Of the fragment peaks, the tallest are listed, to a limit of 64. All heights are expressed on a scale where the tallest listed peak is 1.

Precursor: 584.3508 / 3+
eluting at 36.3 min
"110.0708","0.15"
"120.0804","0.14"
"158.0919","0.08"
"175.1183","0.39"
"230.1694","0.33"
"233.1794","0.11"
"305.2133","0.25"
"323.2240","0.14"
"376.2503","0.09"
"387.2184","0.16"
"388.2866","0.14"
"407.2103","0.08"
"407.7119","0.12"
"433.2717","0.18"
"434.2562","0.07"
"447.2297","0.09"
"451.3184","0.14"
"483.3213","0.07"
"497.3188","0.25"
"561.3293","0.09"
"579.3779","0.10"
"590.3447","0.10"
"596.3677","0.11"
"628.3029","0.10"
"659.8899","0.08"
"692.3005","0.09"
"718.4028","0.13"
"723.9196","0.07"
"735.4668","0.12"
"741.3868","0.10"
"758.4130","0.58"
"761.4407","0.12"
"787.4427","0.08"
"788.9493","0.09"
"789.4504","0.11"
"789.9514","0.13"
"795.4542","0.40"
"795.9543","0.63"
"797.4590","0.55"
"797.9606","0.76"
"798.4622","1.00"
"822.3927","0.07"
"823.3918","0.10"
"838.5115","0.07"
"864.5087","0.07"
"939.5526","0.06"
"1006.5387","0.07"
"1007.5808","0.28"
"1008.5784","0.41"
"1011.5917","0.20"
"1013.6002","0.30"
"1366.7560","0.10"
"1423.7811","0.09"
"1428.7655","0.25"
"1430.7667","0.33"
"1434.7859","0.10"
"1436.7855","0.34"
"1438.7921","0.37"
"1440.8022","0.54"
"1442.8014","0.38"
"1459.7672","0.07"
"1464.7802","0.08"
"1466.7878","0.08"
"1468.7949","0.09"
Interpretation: [TMTpro]-QQK[TMTpro]PTLSGQR
Chance of being right: 99%
Monoisotopic mass: 1750.0347 Da
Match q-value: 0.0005
Organism: Homo sapiens
Neutral mass: 1750.031 Da
Order not fixed by the main ion series: P4-T5, S7-Q9
Peaks accounted for:
m/z 175.1183: y1 +R
m/z 447.2297: y4 +SGQ
m/z 758.4130: y7 +PTL
m/z 659.8899: y9++ +QK[TMTpro]
m/z 433.2717: b1 +[TMTpro]-Q
m/z 561.3293: b2 +Q
m/z 497.3188: b3++ +K[TMTpro]
m/z 596.3677: b5++ +PT
m/z 158.0919: y1-NH3
m/z 741.3868: y7-NH3
m/z 305.2133: whole tag

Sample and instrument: This sample is of Homo sapiens origin. Protease used: trypsin. Fragmentation by HCD; spectra measured on Orbitrap Exploris 480.